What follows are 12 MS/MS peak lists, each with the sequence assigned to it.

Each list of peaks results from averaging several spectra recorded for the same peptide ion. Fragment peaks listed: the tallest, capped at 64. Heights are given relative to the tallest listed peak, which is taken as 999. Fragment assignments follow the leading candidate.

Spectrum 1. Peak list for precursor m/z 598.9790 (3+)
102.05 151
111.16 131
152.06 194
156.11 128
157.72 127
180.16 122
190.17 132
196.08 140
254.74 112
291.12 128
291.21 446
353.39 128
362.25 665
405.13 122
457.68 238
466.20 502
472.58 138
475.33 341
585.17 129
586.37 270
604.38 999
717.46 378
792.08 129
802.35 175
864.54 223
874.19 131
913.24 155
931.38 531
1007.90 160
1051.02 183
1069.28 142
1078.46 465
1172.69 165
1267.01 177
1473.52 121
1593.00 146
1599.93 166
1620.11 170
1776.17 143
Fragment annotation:
* 102.05 = immonium E
* 291.21 = y1
* 362.25 = y2
* 475.33 = y3
* 586.37 = y4-H2O
* 604.38 = y4
* 717.46 = y5
* 802.35 = b6
* 931.38 = b7
* 1078.46 = b8
Best hit: (+144.10)-NNNSNNEFIELAK(+144.10)
How sure: confident

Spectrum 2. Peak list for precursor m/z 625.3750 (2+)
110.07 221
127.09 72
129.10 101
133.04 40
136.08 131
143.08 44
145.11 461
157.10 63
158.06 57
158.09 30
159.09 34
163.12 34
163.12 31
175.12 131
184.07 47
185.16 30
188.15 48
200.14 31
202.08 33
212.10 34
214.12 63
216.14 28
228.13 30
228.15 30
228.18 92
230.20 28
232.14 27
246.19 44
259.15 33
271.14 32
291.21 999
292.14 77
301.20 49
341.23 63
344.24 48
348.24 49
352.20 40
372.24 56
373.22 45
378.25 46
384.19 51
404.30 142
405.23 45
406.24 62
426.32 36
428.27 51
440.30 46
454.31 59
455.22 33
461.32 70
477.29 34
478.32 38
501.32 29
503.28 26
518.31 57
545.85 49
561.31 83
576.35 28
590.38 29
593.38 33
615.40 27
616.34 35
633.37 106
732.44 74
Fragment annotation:
* 145.11 = tag ion
* 214.12 = internal-VGG
* 228.13 = internal-GGI
* 291.21 = y1
* 292.14 = b1
* 341.23 = b2-CH4SO
* 405.23 = b2
* 406.24 = y2
* 454.31 = b3-CH4SO
* 501.32 = y3-H2O
* 518.31 = b3
* 576.35 = y4
* 593.38 = prec-CH4SO^2+
* 616.34 = y5-NH3
* 633.37 = y5
* 732.44 = y6
Best hit: (+144.10)-M(+15.99)LIVGGIDK(+144.10)
How sure: confident

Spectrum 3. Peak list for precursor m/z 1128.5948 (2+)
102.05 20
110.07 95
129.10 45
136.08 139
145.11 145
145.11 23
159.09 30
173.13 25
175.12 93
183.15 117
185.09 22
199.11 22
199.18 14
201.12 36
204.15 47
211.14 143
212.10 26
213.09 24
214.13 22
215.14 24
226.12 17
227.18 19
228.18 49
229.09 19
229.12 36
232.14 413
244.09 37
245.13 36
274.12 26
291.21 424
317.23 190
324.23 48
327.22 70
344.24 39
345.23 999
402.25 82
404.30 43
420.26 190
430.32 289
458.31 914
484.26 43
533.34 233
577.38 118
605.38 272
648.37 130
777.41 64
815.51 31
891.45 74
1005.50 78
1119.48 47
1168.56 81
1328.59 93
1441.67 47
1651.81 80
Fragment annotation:
* 102.05 = immonium E
* 136.08 = immonium Y
* 145.11 = tag ion
* 183.15 = internal-PL-CO
* 199.18 = internal-II-CO
* 201.12 = internal-DI-CO
* 204.15 = a1
* 211.14 = internal-PL
* 227.18 = internal-II
* 229.09 = internal-NN
* 229.12 = internal-DI
* 232.14 = b1
* 244.09 = internal-NE
* 245.13 = internal-FP
* 274.12 = internal-LC(+57.02)
* 291.21 = y1
* 317.23 = a2
* 324.23 = internal-PLL
* 327.22 = b2-H2O
* 345.23 = b2
* 402.25 = y2-H2O
* 420.26 = y2
* 430.32 = a3
* 458.31 = b3
* 484.26 = internal-PLLC(+57.02)
* 533.34 = y3
* 577.38 = a4
* 605.38 = b4
* 648.37 = y4
* 777.41 = y5
* 815.51 = b6
* 891.45 = y6
* 1005.50 = y7
* 1168.56 = y8
* 1328.59 = y9
* 1441.67 = y10
* 1651.81 = y12
Best hit: (+144.10)-SIIFPLLC(+57.02)YNNEDIEK(+144.10)
How sure: confident

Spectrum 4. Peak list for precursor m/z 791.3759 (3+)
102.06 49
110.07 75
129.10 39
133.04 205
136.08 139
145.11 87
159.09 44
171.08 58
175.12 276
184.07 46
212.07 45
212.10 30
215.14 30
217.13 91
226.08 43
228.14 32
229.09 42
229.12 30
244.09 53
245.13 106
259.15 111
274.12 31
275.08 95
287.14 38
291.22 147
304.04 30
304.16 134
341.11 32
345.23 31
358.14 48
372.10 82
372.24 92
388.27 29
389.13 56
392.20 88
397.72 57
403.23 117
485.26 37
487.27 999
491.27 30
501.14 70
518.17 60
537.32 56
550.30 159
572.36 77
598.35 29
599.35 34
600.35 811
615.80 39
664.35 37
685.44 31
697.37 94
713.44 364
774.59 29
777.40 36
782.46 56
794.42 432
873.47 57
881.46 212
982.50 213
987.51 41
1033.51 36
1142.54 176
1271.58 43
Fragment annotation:
* 102.06 = immonium E
* 133.04 = immonium C(cam)
* 145.11 = tag ion
* 175.12 = y1
* 217.13 = internal-PF-CO
* 226.08 = internal-NE-H2O
* 229.09 = internal-NN
* 229.12 = internal-LD
* 244.09 = internal-NE
* 245.13 = internal-PF
* 259.15 = b1
* 274.12 = internal-IC(+57.02)
* 275.08 = internal-C(+57.02)N
* 287.14 = y2-NH3
* 304.16 = y2
* 358.14 = internal-NNE
* 372.24 = b2
* 389.13 = internal-C(+57.02)NN
* 392.20 = internal-PFF
* 397.72 = y6^2+
* 403.23 = y3
* 487.27 = b3
* 491.27 = internal-PFFV
* 518.17 = internal-C(+57.02)NNE
* 550.30 = y4
* 572.36 = a4
* 600.35 = b4
* 685.44 = a5
* 697.37 = y5
* 713.44 = b5
* 777.40 = y6-NH3
* 794.42 = y6
* 873.47 = b6
* 881.46 = y7
* 982.50 = y8
* 987.51 = b7
* 1142.54 = y9
* 1271.58 = y10
Best hit: (+144.10)-NLDIIC(+57.02)NNEC(+57.02)TSPFFVER
How sure: confident

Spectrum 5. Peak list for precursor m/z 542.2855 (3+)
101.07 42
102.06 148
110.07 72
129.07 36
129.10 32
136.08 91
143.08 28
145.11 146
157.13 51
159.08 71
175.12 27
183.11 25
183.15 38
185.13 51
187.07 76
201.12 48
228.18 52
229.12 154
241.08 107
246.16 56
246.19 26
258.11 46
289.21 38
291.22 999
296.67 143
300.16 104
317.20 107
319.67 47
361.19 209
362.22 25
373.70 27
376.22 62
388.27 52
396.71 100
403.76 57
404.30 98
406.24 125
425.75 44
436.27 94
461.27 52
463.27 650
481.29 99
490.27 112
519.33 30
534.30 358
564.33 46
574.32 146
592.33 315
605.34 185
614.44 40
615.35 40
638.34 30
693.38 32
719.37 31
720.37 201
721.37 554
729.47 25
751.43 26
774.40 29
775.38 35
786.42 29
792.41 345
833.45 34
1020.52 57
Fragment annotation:
* 101.07 = immonium Q
* 102.06 = immonium E
* 129.07 = internal-AG
* 143.08 = internal-AA
* 145.11 = tag ion
* 157.13 = internal-AL-CO
* 159.08 = internal-DA-CO
* 185.13 = internal-AL
* 187.07 = internal-DA
* 201.12 = internal-LD-CO
* 229.12 = internal-LD
* 246.16 = b1
* 258.11 = internal-QE
* 291.22 = y1
* 300.16 = internal-ALD
* 317.20 = b2
* 406.24 = y2
* 436.27 = a3
* 463.27 = y3
* 534.30 = y4
* 564.33 = a4
* 574.32 = b4-H2O
* 592.33 = b4
* 605.34 = y5
* 693.38 = a5
* 720.37 = y6
* 721.37 = b5
* 774.40 = b6-H2O
* 775.38 = b6-NH3
* 792.41 = b6
* 833.45 = y7
* 1020.52 = b8
Best hit: (+144.10)-TAFQEALDAAGDK(+144.10)
How sure: confident

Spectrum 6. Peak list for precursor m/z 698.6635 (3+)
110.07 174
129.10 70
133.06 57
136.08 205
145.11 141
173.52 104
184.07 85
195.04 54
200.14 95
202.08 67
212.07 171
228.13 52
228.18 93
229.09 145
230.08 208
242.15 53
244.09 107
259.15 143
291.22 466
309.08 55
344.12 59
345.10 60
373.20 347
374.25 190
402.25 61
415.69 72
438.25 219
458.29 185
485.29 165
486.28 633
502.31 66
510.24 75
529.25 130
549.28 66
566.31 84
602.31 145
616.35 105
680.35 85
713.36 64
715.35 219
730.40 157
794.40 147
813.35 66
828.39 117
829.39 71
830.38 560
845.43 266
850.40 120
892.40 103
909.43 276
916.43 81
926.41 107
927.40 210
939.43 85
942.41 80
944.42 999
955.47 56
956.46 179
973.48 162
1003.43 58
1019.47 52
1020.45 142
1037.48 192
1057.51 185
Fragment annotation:
* 145.11 = tag ion
* 200.14 = internal-NI-CO
* 202.08 = internal-DN-CO
* 228.13 = internal-NI
* 229.09 = internal-NN
* 230.08 = internal-DN
* 242.15 = internal-IQ
* 244.09 = internal-QD
* 259.15 = b1
* 291.22 = y1
* 344.12 = internal-NDN
* 345.10 = internal-DND
* 373.20 = b2
* 374.25 = y2-CH4SO
* 438.25 = y2
* 458.29 = a3
* 486.28 = b3
* 502.31 = y3-CH4SO
* 510.24 = y7-H2O^2+
* 549.28 = y3-NH3
* 566.31 = y3
* 616.35 = y4-CH4SO
* 680.35 = y4
* 715.35 = b5
* 730.40 = y5-CH4SO
* 794.40 = y5
* 813.35 = b6-NH3
* 830.38 = b6
* 845.43 = y6-CH4SO
* 892.40 = y6-NH3
* 909.43 = y6
* 916.43 = a7
* 926.41 = b7-H2O
* 927.40 = b7-NH3
* 944.42 = b7
* 973.48 = y7-CH4SO
* 1019.47 = y7-H2O
* 1020.45 = y7-NH3
* 1037.48 = y7
* 1057.51 = b8
Best hit: (+144.10)-NNIDNDNIQDNNQM(+15.99)K(+144.10)
How sure: confident

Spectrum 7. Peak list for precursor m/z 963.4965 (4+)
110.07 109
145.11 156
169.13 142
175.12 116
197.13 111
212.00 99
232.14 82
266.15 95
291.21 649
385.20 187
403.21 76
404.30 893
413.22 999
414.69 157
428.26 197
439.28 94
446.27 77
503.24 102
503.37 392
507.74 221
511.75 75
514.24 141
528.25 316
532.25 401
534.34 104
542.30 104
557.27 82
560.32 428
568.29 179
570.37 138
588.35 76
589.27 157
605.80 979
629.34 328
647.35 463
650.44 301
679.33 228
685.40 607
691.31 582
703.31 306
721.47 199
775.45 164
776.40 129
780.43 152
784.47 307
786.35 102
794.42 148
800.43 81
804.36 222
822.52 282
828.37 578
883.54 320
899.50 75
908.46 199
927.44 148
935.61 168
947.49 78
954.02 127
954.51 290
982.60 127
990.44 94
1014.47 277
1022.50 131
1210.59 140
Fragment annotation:
* 110.07 = immonium H
* 145.11 = tag ion
* 169.13 = internal-PV-CO
* 175.12 = y1
* 197.13 = internal-PV
* 232.14 = b1
* 413.22 = y3
* 414.69 = y6^2+
* 428.26 = b3-H2O
* 446.27 = b3
* 507.74 = y8^2+
* 528.25 = y4
* 542.30 = b4-H2O
* 557.27 = y9^2+
* 560.32 = b4
* 570.37 = internal-PSK(+144.10)L
* 588.35 = internal-SK(+144.10)LD
* 605.80 = y10^2+
* 629.34 = b5-H2O
* 647.35 = b5
* 679.33 = y11^2+
* 685.40 = internal-PSK(+144.10)LD
* 691.31 = y5
* 776.40 = b6-H2O
* 780.43 = y19^3+
* 784.47 = internal-PSK(+144.10)LDV
* 794.42 = b6
* 828.37 = y6
* 908.46 = b7
* 927.44 = y7
* 1014.47 = y8
* 1022.50 = b8
* 1210.59 = y10
Best hit: (+144.10)-SLTNSFNNLDFDPSK(+144.10)LDVVVFPVSVHYDHTR
How sure: confident
Taxon: Plasmodium falciparum

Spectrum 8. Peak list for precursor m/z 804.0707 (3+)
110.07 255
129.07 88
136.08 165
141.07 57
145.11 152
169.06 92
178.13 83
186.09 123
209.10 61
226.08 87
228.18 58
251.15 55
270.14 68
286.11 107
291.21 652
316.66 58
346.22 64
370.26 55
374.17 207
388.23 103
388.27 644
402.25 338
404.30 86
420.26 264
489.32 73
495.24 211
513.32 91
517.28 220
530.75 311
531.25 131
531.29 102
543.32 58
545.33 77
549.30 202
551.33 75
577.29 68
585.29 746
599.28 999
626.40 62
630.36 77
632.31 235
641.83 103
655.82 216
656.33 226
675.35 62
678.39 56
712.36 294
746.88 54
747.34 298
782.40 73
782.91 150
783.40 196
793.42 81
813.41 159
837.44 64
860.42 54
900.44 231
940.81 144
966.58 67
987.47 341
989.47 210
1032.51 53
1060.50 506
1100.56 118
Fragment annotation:
* 110.07 = immonium H
* 136.08 = immonium Y
* 145.11 = tag ion
* 209.10 = internal-AH
* 251.15 = internal-HL
* 291.21 = y1
* 316.66 = b4^2+
* 374.17 = b5^2+
* 402.25 = y2-H2O
* 420.26 = y2
* 495.24 = b7^2+
* 517.28 = b3
* 530.75 = b8^2+
* 531.25 = b8^2+ isotope
* 531.29 = y3-H2O
* 549.30 = y3
* 599.28 = b9^2+
* 632.31 = b4
* 655.82 = b10^2+
* 656.33 = b10^2+ isotope
* 712.36 = y4
* 746.88 = b12-H2O^2+
* 747.34 = b5
* 813.41 = y5
* 860.42 = b6
* 900.44 = y6
* 987.47 = y7
* 989.47 = b7
* 1032.51 = a8
* 1060.50 = b8
* 1100.56 = y8
Best hit: (+144.10)-RTDDDIEAHLLSSTYEEK(+144.10)
How sure: confident

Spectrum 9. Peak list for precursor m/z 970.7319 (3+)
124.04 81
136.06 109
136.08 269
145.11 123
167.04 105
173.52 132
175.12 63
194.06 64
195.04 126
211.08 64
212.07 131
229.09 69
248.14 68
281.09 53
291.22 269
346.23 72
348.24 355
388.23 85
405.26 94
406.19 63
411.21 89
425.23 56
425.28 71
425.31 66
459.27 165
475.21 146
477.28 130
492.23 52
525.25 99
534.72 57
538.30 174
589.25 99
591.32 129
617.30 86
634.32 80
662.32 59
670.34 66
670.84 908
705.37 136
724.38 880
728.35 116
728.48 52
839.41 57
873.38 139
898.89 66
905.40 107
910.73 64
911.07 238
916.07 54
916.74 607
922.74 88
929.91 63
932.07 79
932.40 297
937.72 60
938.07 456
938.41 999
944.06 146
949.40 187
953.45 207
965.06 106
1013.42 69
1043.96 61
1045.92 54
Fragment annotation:
* 136.08 = immonium Y
* 145.11 = tag ion
* 175.12 = y1
* 406.19 = b2
* 475.21 = b3-H3PO4
* 538.30 = y4
* 589.25 = b4-H3PO4
* 617.30 = internal-DK(+144.10)DN
* 670.84 = y9^2+
* 724.38 = y5
* 728.35 = y10^2+
* 839.41 = y6
* 929.91 = y13^2+
* 938.07 = prec-H3PO4^3+
* 938.41 = prec-H3PO4^3+ isotope
* 949.40 = prec-CH4SO^3+
* 953.45 = y7
* 965.06 = prec-NH3^3+
* 1043.96 = y15^2+
Best hit: (+144.10)-M(+15.99)NS(+79.97)NHNNNC(+57.02)EDK(+144.10)DNDWSYLR
How sure: confident

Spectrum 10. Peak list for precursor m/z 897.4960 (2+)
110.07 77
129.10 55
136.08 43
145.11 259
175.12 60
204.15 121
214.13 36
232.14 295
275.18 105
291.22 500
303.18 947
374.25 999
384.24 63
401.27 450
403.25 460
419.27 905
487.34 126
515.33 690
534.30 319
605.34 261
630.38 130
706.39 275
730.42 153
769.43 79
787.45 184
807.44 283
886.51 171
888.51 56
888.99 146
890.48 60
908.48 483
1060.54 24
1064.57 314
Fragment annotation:
* 145.11 = tag ion
* 204.15 = a1
* 232.14 = b1
* 275.18 = a2
* 291.22 = y1
* 303.18 = b2
* 374.25 = a3
* 384.24 = b3-H2O
* 401.27 = y2-H2O
* 419.27 = y2
* 487.34 = a4
* 515.33 = b4
* 534.30 = y3
* 605.34 = y4
* 706.39 = y5
* 730.42 = b6
* 769.43 = b7-H2O
* 787.45 = b7
* 807.44 = y6
* 886.51 = b8
* 888.99 = prec-NH3^2+
* 890.48 = y7-H2O
* 908.48 = y7
* 1064.57 = y9
Best hit: (+144.10)-SAVINTGVTTTADQK(+144.10)
How sure: confident

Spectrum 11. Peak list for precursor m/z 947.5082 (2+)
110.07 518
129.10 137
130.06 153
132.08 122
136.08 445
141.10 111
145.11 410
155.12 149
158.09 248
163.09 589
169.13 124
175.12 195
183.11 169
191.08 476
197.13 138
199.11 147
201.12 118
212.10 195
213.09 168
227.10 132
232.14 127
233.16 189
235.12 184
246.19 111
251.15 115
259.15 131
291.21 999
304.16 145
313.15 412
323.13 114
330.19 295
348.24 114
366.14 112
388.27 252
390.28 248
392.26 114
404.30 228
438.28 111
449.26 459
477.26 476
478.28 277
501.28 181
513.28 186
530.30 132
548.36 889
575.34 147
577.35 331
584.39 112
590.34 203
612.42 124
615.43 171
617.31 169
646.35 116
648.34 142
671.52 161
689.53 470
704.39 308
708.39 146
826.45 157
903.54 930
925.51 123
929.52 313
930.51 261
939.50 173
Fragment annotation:
* 110.07 = immonium H
* 136.08 = immonium Y
* 145.11 = tag ion
* 158.09 = y1-NH3
* 175.12 = y1
* 259.15 = b1
* 330.19 = b2
* 449.26 = a3
* 477.26 = b3
* 548.36 = y4
* 590.34 = b4
* 646.35 = y5-NH3
* 704.39 = b5
* 826.45 = y6
* 925.51 = y7
Best hit: (+144.10)-NAFLNHQVYDFILR
How sure: confident

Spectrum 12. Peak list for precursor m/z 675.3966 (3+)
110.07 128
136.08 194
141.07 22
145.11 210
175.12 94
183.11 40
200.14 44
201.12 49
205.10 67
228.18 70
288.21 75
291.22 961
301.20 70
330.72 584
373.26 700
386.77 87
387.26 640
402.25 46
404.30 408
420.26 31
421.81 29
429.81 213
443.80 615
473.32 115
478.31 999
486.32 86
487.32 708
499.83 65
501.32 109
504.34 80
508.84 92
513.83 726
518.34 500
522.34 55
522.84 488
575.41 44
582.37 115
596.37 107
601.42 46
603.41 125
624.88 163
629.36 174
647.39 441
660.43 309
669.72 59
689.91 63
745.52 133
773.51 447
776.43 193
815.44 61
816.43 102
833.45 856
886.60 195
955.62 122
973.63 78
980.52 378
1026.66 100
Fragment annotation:
* 145.11 = tag ion
* 183.11 = internal-LS-H2O
* 201.12 = internal-LS
* 205.10 = internal-FG
* 291.22 = y1
* 330.72 = b4^2+
* 387.26 = b5^2+
* 404.30 = y2
* 443.80 = b6^2+
* 478.31 = b7-H2O^2+
* 487.32 = b7^2+
* 501.32 = y3-NH3
* 504.34 = b2
* 513.83 = b8-H2O^2+
* 518.34 = y3
* 522.84 = b8^2+
* 575.41 = a3
* 596.37 = b9^2+
* 603.41 = b3
* 624.88 = b10^2+
* 647.39 = y4
* 660.43 = b4
* 669.72 = prec-NH3^3+
* 745.52 = a5
* 773.51 = b5
* 776.43 = y5
* 815.44 = y6-H2O
* 816.43 = y6-NH3
* 833.45 = y6
* 886.60 = b6
* 955.62 = b7-H2O
* 973.63 = b7
* 980.52 = y7
* 1026.66 = b8-H2O
Best hit: (+144.10)-SK(+144.10)VGILSAFGEENLK(+144.10)
How sure: confident

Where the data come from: The sample was prepared from Plasmodium falciparum. MS/MS fragmentation: HCD.